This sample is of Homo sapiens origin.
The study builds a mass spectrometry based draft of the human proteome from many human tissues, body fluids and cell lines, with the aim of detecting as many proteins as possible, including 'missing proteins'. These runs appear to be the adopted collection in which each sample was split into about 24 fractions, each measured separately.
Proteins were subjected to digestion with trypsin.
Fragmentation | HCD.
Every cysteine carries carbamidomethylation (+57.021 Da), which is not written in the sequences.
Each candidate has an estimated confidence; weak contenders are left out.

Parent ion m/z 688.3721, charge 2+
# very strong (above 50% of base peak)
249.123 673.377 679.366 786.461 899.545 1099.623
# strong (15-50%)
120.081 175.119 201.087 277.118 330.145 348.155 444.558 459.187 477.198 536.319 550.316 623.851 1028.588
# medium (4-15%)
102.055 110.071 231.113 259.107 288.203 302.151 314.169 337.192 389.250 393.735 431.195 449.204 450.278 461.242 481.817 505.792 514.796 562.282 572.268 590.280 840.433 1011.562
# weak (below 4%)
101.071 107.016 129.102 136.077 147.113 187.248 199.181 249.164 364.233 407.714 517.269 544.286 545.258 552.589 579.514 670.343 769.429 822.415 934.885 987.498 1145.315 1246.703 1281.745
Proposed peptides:
* Q[Deamidated]FAEILHFTLR: 55%
* EFAEILHFTLR: 40%
More than one sequence is compatible with the scan.
Assignments (first sequence):
786.461,y6
673.377,y5
1099.623,y9
249.123,a2
899.545,y7
679.366,prec-H2O^2
536.319,y4
1028.588,y8
277.118,b2
477.198,b4
348.155,b3
550.316,y9^2
201.087,internal-AE
330.145,b3-H2O
623.851,y10^2
120.081,immonium F
459.187,b4-H2O
175.119,y1
389.250,y3
259.107,b2-H2O
337.192,y5^2
450.278,y7^2
514.796,y8^2
102.055,a1
590.280,b5
393.735,y6^2
449.204,a4
572.268,b5-H2O
314.169,internal-AEI
840.433,b7
110.071,immonium H
505.792,y8-H2O^2
288.203,y2
461.242,internal-FAEI
1011.562,y8-NH3
987.498,b8
769.429,y6-NH3
1246.703,y10
822.415,b7-H2O
364.233,internal-ILH